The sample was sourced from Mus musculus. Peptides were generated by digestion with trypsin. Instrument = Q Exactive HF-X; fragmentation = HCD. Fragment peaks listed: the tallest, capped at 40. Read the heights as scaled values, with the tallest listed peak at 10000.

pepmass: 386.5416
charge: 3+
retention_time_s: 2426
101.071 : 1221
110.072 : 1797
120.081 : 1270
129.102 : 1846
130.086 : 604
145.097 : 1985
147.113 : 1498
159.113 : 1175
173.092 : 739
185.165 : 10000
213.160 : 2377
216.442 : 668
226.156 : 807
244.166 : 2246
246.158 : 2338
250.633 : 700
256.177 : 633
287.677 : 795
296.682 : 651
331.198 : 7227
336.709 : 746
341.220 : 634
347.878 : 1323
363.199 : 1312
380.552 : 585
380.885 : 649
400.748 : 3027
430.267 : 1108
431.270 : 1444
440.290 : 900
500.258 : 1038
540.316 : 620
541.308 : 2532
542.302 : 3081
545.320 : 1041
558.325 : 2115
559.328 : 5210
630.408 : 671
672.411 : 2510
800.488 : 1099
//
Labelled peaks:
101.071: a1
129.102: y1-18
130.086: y1-17
147.113: y1
159.113: y3^2
341.220: b3
431.270: y4
541.308: b5
Putative IDs:
1) QLVEADANGLK (leaning)
2) AAAADGRGMLPK (doubtful)
Looks chimeric with: VIQVPSK (2+), giving b2 213.160, y3 331.198, y4 430.267, b4 440.290, y5 558.325